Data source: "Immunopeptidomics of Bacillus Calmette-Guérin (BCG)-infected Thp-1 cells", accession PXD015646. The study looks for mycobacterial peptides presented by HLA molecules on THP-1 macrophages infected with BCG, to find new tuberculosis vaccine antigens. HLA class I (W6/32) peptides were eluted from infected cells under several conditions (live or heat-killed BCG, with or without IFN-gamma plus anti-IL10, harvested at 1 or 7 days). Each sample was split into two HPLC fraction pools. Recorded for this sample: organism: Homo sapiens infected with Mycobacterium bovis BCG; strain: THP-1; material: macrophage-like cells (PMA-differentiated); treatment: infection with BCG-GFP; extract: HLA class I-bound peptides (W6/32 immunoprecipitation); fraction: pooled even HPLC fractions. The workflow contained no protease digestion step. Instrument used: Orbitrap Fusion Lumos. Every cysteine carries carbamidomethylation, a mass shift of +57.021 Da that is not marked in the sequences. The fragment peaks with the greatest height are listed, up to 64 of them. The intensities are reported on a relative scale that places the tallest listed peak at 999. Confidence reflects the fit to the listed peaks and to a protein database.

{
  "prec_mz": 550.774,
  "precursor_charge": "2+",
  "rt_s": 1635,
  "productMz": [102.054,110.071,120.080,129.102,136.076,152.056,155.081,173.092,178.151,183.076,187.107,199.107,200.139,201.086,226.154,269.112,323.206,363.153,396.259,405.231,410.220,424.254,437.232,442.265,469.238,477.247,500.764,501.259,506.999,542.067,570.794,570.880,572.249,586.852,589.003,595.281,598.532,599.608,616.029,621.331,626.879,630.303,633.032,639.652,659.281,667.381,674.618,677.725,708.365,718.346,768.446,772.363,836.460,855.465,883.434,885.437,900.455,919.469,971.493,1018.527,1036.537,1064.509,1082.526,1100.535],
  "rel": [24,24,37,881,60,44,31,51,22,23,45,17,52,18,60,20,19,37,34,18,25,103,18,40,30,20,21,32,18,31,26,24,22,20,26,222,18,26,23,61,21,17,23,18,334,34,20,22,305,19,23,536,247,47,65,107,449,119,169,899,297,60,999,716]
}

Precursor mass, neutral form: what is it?
1099.533 Da; that is (m/z − 1.00728) times 2.

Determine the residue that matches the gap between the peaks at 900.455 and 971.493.
The two peaks differ by 71.038; this matches alanine (A), residue mass 71.037.

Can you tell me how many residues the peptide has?
A total of 9 residues.

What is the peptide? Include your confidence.
EAKLSRM[+15.9949]SY, 0.99

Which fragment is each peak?
a1 = 102.05 | immonium Y = 136.08 | a2 = 173.09 | b2-H2O = 183.08 | b2 = 201.09 | y2 = 269.11 | b4-H2O = 424.25 | b4 = 442.27 | y8-H2O^2+ = 477.25 | y4 = 572.25 | y5-CH4SO = 595.28 | y5 = 659.28 | b6-H2O = 667.38 | y6-CH4SO = 708.37 | y6 = 772.36 | y7-CH4SO = 836.46 | b8-CH4SO = 855.47 | y7-NH3 = 883.43 | y7 = 900.46 | b8 = 919.47 | y8 = 971.49 | prec = 1100.54

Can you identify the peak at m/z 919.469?
m/z 919.469 is assigned as b8, that is, the first 8 residues (EAKLSRMS), charge 1+.

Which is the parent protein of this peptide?
Solute carrier family 35 member F5 (SLC35F5, Q8WV83, Homo sapiens), residues 212 to 220.